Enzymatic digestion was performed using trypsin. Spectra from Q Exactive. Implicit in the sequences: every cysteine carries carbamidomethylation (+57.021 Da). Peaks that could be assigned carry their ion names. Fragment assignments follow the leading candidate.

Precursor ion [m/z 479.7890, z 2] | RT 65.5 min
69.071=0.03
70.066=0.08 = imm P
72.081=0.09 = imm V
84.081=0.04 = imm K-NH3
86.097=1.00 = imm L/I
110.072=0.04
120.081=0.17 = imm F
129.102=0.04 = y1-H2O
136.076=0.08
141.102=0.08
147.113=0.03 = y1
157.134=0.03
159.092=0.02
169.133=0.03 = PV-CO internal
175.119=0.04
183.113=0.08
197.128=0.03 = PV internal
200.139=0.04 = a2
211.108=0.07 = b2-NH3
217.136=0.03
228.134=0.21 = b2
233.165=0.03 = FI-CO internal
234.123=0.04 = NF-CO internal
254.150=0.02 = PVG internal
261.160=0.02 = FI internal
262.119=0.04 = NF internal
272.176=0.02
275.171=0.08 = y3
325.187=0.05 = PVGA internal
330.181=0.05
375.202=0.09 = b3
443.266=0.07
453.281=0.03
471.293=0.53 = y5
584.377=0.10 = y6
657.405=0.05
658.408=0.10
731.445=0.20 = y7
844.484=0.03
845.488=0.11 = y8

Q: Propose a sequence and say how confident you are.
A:
1. INFIPVGAK - 99%

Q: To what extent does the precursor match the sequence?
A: The m/z should be 479.7897 in theory, so the error is -1.4 ppm.